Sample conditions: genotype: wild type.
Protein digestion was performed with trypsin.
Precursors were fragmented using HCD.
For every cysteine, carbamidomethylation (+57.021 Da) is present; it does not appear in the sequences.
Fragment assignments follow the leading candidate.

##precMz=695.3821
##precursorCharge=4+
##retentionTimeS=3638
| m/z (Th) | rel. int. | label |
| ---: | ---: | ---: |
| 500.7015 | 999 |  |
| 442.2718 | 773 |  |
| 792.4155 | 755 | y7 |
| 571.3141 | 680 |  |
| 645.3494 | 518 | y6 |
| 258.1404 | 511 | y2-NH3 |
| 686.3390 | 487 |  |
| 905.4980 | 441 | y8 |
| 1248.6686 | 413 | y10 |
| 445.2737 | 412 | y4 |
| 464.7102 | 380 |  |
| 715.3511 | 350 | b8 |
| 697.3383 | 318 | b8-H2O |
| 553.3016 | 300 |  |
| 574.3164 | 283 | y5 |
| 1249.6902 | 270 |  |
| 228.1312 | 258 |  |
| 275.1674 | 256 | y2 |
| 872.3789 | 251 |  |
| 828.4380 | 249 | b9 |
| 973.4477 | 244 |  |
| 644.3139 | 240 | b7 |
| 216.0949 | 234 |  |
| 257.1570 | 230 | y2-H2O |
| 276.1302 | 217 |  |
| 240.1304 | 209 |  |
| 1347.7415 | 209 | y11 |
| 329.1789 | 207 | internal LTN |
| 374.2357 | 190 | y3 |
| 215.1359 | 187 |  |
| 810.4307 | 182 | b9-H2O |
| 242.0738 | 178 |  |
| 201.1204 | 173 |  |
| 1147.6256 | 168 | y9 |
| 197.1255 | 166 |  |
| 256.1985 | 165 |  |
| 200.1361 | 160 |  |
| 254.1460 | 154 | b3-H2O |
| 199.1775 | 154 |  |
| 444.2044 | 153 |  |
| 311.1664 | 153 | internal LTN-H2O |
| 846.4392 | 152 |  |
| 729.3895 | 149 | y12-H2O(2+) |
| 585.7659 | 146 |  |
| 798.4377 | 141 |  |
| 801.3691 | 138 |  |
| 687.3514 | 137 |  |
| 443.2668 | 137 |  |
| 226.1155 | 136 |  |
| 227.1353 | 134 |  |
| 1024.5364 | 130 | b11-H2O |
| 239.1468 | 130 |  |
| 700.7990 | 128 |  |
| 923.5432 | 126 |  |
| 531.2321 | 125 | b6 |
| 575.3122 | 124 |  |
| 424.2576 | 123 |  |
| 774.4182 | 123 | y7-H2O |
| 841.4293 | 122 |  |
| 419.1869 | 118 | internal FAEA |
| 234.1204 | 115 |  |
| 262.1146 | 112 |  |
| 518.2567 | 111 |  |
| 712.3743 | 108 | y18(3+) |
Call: TAVDSGIALLTNFQVTK[Glutaryl]LFAEAVQK [90%]
Modifications: glutarylation on K17
Chemical formula: C126H204N30O40
Precursor mass error: +5.1 ppm
Bond coverage: 14 of 24
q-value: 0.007
Neutral mass: 2777.499 Da
Order not shown by the fragments: T1-G6, L10-Q14, Q24-K25